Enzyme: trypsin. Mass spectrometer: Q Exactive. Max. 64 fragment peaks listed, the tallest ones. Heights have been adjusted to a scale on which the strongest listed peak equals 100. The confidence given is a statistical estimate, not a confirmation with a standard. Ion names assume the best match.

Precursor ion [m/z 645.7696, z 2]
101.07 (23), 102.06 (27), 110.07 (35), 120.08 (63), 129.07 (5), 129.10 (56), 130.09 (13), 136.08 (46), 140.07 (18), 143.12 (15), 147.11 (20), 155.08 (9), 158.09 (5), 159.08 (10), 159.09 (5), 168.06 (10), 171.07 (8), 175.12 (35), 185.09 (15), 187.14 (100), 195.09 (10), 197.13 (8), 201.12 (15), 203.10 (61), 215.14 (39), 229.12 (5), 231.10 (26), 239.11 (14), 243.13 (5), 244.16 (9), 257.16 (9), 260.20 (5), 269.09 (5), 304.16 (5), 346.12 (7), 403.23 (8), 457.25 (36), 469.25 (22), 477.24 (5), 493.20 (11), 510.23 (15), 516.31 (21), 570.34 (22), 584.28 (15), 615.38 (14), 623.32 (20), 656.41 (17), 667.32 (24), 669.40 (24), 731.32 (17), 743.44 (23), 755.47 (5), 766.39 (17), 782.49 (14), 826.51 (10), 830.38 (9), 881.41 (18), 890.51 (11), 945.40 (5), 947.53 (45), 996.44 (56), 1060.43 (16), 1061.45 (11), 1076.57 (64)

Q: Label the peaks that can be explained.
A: 175.12 (y1+), 469.25 (y3+), 584.28 (y4+), 731.32 (y5+), 830.38 (y6+), 945.40 (y7+), 1060.43 (y8+), 231.10 (b2+), 346.12 (b3+), 158.09 (y1-NH3+), 667.32 (y5-CH4SO+), 766.39 (y6-CH4SO+), 881.41 (y7-CH4SO+), 996.44 (y8-CH4SO+), 203.10 (a2+), 102.06 (E immonium), 120.08 (F immonium)

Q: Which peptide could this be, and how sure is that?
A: TEDDVM[+15.9949]DFFR
Conf.: very high
Lower-ranked matches: -

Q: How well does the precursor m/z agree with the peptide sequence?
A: Error in ppm: +1.0 (calculated m/z 645.7690).

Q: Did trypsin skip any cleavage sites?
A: There are none.